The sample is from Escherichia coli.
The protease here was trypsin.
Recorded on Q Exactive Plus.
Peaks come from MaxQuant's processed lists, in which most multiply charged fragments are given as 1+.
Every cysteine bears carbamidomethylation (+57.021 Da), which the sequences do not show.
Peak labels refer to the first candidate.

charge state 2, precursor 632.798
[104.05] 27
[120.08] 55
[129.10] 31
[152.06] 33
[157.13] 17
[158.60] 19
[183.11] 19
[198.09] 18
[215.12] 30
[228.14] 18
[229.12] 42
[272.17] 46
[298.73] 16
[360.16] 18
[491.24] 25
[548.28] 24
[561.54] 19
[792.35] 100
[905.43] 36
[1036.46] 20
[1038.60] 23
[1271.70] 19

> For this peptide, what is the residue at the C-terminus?
That is arginine (R).

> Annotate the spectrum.
272.17 (y2), 548.28 (y4), 792.35 (y6), 905.43 (y7), 1036.46 (y8), 229.12 (b2), 360.16 (b3), 104.05 (M immonium), 120.08 (F immonium)

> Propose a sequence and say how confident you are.
IDMLEDFEPR
Estimated confidence: 99%

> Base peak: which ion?
You are looking at y6 at m/z 792.35, which corresponds to the last 6 residues (EDFEPR), charge 1+.

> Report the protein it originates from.
GTPase HflX (hflX, P25519), residues 319 to 328.

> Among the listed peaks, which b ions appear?
b2 and b3.

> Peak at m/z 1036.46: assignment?
m/z 1036.46 corresponds to y8, i.e. the last 8 residues (MLEDFEPR), charge 1+.